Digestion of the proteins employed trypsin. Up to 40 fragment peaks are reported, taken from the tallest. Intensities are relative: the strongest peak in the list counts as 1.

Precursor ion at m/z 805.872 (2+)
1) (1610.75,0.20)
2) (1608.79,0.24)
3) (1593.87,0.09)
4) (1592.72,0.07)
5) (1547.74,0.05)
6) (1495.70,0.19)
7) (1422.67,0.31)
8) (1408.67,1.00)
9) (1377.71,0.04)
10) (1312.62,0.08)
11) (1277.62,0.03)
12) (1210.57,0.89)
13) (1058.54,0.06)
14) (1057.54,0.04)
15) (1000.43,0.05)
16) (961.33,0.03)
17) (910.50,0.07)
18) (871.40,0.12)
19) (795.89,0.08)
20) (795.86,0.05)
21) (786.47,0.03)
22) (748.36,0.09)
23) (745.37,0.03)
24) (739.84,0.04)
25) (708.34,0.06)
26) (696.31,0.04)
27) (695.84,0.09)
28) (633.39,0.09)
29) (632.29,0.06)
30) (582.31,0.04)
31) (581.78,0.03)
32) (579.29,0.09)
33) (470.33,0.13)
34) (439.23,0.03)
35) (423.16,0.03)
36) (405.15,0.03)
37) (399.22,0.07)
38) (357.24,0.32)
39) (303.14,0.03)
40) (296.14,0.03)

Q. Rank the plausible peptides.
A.
1. GMFSMM(+15.99)NYYLPLK - 95%

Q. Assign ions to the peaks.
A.
357.24 → y(3)
470.33 → y(4)
633.39 → y(5)
910.50 → y(7)
1057.54 → y(8)
1422.67 → y(11)
423.16 → b(4)
405.15 → b(4)-H2O
961.33 → b(8)-NH3

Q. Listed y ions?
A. y3, y4, y5, y7, y8 and y11.